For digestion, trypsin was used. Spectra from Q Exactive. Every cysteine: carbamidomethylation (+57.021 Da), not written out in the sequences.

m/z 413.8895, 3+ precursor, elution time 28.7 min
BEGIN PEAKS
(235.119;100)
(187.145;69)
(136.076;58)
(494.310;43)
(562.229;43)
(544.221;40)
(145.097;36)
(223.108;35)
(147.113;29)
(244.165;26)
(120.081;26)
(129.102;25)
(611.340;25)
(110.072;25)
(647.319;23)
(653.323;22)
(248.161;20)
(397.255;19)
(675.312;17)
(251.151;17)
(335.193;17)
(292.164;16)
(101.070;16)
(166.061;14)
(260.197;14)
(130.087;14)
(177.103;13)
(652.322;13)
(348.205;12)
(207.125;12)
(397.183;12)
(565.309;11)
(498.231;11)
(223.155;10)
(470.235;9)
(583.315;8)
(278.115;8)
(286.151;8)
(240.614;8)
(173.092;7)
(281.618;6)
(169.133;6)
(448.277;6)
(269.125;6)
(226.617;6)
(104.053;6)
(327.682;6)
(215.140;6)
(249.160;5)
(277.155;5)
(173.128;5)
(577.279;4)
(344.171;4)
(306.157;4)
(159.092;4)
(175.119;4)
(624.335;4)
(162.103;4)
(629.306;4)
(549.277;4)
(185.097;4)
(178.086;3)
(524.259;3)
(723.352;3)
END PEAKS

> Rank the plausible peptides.
EREM(+15.99)LAPHLK - 0.99

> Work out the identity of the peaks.
mz,ion
147.113,y_1
260.197,y_2
397.255,y_3
494.310,y_4
286.151,b_2
562.229,b_4
281.618,b_4 2+
675.312,b_5
129.102,y_1-H2O
130.087,y_1-NH3
269.125,b_2-NH3
397.183,b_3-H2O
498.231,b_4-CH4SO
544.221,b_4-H2O
647.319,a_5
306.157,int. APH
348.205,int. PHL
104.053,imm. M
110.072,imm. H

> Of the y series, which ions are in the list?
y1, y2, y3 and y4.

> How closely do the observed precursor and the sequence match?
The m/z calculates to 413.8887, so the error is +2.0 ppm.

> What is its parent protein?
proton-translocating NAD(P)(+) transhydrogenase (TPE_1738, S5ZNP3, Treponema pedis), residues 240 to 249.

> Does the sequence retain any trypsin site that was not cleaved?
n = 1; after R2.